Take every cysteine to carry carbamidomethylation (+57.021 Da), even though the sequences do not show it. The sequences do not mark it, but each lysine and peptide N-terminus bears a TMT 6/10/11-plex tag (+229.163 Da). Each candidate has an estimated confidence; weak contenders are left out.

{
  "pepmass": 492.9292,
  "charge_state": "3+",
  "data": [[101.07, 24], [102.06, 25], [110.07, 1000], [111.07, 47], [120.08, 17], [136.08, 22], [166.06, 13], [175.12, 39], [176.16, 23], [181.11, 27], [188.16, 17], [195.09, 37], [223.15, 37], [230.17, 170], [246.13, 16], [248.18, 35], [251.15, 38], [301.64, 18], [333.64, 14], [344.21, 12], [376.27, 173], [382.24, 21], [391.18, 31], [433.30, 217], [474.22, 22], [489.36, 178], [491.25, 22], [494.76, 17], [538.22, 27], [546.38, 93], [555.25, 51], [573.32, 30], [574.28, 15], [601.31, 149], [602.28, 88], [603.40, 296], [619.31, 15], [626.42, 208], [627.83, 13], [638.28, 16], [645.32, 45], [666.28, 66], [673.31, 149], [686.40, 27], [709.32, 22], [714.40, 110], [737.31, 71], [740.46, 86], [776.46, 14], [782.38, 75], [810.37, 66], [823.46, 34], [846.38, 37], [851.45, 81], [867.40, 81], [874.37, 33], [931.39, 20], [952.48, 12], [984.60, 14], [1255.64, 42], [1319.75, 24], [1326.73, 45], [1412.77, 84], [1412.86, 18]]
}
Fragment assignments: imm. H at 110.07 | y_4 at 603.40 | y_2 at 433.30 | y_1 at 376.27 | tag ion at 230.17 | b_4-64 at 673.31 | y_3 at 546.38 | b_3-64 at 602.28 | y_5 at 740.46 | b_6-64 at 867.40 | b_4 at 737.31 | b_5-64 at 810.37 | b_3 at 666.28 | imm. H isotope at 111.07 | a_5 at 846.38 | internal-HG at 195.09 | b_5 at 874.37 | a_4 at 709.32 | b_6 at 931.39 | a_3 at 638.28
Candidate peptides:
- CM(ox)Q(deam)AHGIGK | 99%
Mods: oxidation on M2 and deamidation on Q3 | Molecular formula: C56[13C]8H107N15[15N]2O18S2 | Calculated monoisotopic mass: 1475.7631 Da | Matched intensity: 61% | Bond coverage: 6 of 8 | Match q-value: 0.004 | Source protein: Failed axon connections homolog (NEMVEDRAFT_v1g98829, A7RZI7) | Location: 141-149 | Measured neutral mass: 1475.766 Da | Order not shown by the fragments: C1-Q3

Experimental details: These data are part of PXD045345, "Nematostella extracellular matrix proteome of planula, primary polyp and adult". Origin (species): Nematostella vectensis. The sample: material: decellularized mesoglea (extracellular matrix). Peptides were produced with trypsin as the protease. Run on Q Exactive.